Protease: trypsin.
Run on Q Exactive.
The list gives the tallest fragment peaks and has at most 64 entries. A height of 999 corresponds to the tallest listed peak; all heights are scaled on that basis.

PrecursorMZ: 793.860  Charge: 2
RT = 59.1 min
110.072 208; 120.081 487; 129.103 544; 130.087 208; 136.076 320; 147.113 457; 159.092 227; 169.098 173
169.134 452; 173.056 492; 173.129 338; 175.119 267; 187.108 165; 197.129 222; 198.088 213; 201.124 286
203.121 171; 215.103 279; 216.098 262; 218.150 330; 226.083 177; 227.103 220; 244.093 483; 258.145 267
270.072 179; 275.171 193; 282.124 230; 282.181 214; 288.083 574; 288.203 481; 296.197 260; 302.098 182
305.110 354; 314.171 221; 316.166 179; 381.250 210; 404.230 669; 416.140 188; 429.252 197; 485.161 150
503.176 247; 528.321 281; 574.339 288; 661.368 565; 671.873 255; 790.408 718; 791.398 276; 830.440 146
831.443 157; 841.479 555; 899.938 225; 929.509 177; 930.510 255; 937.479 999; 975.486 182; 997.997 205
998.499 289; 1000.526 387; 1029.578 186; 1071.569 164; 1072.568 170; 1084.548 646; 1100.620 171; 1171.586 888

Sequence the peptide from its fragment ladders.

The precursor appears at m/z 793.860 with charge 2+; its neutral mass is 1585.705 Da.

Reading the y ions from the C-terminus, with water plus a proton (19.018) as the start:
y1 147.113: +128.095 = K
y2 218.150: +71.037 = A
y3 404.230: +186.080 = W
y5 574.339: +170.109 = a mass that would fit A + V, or G + L/I
y6 661.368: +87.029 = S
y7 790.408: +129.040 = E
y8 937.479: +147.071 = F
y9 1084.548: +147.069 = F
y10 1171.586: +87.038 = S
From the last y ion to the intact peptide (MH+): 415.13 = a gap (residues unknown)

b series, read from the N-terminus, starting from a proton (1.007):
b2 173.056: +172.049 = a mass that would fit D + G
b3 288.083: +115.027 = D
b4 416.140: +128.057 = Q
b5 503.176: +87.036 = S

Result: {172.049}DQSFFES{170.109}WAK, incomplete where a mass is shown.

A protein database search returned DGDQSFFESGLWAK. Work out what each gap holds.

172.049: DG, 172.048 by calculation
170.109: GL, 170.106 by calculation
Its calculated mass is 1585.705 Da, and the precursor gives 1585.705.

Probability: 99%
Peaks accounted for: y1 (147.113), y2 (218.150), y3 (404.230), y5 (574.339), y6 (661.368), y7 (790.408), y8 (937.479), y9 (1084.548), y10 (1171.586), b2 (173.056), b3 (288.083), b4 (416.140), b5 (503.176), y1-H2O (129.103), y1-NH3 (130.087), y2-NH3 (201.124), b3-H2O (270.072), b5-H2O (485.161), internal QS-H2O (198.088), internal QS (216.098), internal DQ (244.093), internal SGL (258.145), immonium F (120.081), immonium W (159.092)